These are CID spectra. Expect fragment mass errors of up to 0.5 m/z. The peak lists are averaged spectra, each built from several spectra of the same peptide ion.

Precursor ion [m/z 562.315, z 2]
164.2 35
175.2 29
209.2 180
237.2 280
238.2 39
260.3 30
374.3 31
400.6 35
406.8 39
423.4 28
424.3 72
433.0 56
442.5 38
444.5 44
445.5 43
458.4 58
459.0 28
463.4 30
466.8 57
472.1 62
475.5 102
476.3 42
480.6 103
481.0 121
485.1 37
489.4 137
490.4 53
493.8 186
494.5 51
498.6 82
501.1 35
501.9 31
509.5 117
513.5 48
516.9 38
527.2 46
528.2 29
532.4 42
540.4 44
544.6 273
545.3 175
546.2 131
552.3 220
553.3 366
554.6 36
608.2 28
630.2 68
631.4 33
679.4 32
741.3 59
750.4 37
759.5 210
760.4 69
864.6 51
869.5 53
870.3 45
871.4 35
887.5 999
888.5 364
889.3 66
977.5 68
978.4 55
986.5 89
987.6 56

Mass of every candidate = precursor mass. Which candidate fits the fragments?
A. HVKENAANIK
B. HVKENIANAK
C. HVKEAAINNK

Option: A; peptide: HVKENAANIK. Matched b and y ions by option: 18 for A, 11 for B and 10 for C.

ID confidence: 99%
Fragment ions:
260.3,y2
374.3,y3
630.2,y6
759.5,y7
887.5,y8
986.5,y9
493.8,y9++
237.2,b2
608.2,b5
679.4,b6
750.4,b7
864.6,b8
977.5,b9
489.4,b9++
741.3,y7-H2O
869.5,y8-H2O
209.2,a2
553.3,precursor-H2O++
760.4,y7 isotope
888.5,y8 isotope
987.6,y9 isotope